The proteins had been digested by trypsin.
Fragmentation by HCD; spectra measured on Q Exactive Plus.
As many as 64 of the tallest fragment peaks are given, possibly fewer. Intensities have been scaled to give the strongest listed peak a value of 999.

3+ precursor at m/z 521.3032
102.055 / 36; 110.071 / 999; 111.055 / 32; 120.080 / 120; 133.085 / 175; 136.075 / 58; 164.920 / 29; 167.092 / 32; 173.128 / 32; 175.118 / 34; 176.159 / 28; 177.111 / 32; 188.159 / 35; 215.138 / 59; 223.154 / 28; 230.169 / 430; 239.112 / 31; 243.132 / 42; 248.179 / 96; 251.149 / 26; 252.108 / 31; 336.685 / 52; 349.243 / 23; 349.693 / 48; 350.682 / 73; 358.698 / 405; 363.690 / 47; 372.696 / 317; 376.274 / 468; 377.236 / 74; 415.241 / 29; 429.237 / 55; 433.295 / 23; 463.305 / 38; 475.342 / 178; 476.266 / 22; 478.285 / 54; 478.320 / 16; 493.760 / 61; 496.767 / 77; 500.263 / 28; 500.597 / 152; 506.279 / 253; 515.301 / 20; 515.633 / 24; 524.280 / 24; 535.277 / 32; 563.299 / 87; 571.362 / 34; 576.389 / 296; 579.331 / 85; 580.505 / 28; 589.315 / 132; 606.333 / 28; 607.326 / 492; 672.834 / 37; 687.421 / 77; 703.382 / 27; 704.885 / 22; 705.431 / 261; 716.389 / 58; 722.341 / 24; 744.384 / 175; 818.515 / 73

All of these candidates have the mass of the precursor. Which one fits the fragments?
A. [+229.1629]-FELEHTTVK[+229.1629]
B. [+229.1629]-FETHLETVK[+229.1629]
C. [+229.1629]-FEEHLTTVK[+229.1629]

Answer: B, [+229.1629]-FETHLETVK[+229.1629]. b and y ions that find a matching peak: 6 for A, 13 for B and 6 for C.

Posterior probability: 99%
Ion assignments: 376.274 is y(1)+, 475.342 is y(2)+, 576.389 is y(3)+, 705.431 is y(4)+, 818.515 is y(5)+, 478.285 is y(6)++, 377.236 is b(1)+, 506.279 is b(2)+, 607.326 is b(3)+, 744.384 is b(4)+, 372.696 is b(4)++, 429.237 is b(5)++, 493.760 is b(6)++, 687.421 is y(4)-H2O+, 589.315 is b(3)-H2O+, 363.690 is b(4)-H2O++, 535.277 is b(7)-H2O++, 349.243 is a(1)+, 579.331 is a(3)+, 716.389 is a(4)+, 515.301 is p-H2O+++, 215.138 is int LE-CO, 223.154 is int HL-CO, 239.112 is int TH, 243.132 is int LE, 251.149 is int HL, 102.055 is immonium E, 110.071 is immonium H, 120.080 is immonium F, 230.169 is tag ion, 515.633 is p-H2O+++ 13C